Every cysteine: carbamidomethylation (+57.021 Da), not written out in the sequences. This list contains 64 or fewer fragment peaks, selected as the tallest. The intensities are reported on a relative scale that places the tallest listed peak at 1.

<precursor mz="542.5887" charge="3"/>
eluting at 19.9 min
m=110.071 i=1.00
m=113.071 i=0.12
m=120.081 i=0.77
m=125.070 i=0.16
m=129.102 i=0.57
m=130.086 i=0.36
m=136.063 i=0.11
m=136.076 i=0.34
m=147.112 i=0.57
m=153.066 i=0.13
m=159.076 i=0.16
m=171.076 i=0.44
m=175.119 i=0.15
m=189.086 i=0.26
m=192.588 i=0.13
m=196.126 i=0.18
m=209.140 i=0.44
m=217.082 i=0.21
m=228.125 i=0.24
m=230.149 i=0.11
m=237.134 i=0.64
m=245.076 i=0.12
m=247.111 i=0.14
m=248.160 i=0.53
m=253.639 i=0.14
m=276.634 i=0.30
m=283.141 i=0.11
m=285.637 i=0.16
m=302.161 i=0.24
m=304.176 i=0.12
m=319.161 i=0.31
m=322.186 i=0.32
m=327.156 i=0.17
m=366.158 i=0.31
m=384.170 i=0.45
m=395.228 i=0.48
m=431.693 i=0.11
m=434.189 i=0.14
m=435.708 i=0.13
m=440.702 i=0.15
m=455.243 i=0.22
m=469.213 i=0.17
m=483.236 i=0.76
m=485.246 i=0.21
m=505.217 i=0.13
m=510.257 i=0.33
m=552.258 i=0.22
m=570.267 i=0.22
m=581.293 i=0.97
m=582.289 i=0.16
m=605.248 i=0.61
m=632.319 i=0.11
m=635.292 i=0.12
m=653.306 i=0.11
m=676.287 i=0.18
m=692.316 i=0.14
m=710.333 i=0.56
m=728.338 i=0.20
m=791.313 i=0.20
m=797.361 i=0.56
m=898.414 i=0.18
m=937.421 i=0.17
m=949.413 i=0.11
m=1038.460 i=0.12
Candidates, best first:
1. HVM(+15.99)VSTGTSEADFTK (almost certain, 99%)
Mods: oxidation on M3
Theoretical neutral mass: 1624.7403 Da
Precursor mass error: +2.4 ppm
Intensity explained: 71%
Stretches of unproven order: H1-V2, T6-G7
Ion assignments: 110.07: immonium H, 581.29: y5, 120.08: immonium F, 483.24: b4, 237.13: b2, 147.11: y1, 129.10: y1-H2O, 797.36: y7, 710.33: y6, 248.16: y2, 395.23: y3, 384.17: b3, 209.14: a2, 171.08: int(ST-H2O), 130.09: y1-NH3, 510.26: y4, 366.16: b3-H2O, 276.63: b5-H2O^2+, 189.09: int(ST), 552.26: b5-H2O, 455.24: a4, 570.27: b5, 217.08: int(SE), 728.34: b7, 898.41: y8, 937.42: y9-H2O, 327.16: b6-H2O^2+, 469.21: y9-H2O^2+, 285.64: b5^2+, 159.08: int(TG), 440.70: y8-H2O^2+, 247.11: int(VM(+15.99)), 192.59: b3^2+, 653.31: b6-H2O, 230.15: y2-H2O

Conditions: Protein cleavage by trypsin. For these measurements the instrument was Q Exactive and fragmentation was done by HCD.